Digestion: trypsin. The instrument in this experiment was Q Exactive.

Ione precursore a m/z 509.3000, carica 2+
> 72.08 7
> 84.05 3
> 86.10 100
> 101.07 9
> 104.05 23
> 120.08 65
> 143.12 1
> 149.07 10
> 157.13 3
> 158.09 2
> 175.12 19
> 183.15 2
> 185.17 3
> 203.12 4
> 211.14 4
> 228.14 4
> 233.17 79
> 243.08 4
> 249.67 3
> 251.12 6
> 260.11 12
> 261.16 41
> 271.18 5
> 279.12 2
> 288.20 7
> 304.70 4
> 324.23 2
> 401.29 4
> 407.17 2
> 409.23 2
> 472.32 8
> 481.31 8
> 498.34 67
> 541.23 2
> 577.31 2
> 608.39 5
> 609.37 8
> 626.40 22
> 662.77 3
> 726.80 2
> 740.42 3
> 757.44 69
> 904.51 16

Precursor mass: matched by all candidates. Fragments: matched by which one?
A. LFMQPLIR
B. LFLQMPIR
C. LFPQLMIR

Which one? A, LFMQPLIR.

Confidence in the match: confident
Ion assignments: {"84.05": "imm Q-NH3", "86.10": "imm L/I", "101.07": "imm Q", "104.05": "imm M", "120.08": "imm F", "158.09": "y(1)-NH3", "175.12": "y(1)", "183.15": "int. PL-CO", "211.14": "int. PL", "233.17": "a(2)", "249.67": "y(4)(2+)", "251.12": "int. FM-CO", "260.11": "int. MQ", "261.16": "b(2)", "271.18": "y(2)-NH3", "279.12": "int. FM", "288.20": "y(2)", "324.23": "int. PLI", "401.29": "y(3)", "407.17": "int. FMQ", "481.31": "y(4)-NH3", "498.34": "y(4)", "609.37": "y(5)-NH3", "626.40": "y(5)", "740.42": "y(6)-NH3", "757.44": "y(6)", "904.51": "y(7)"}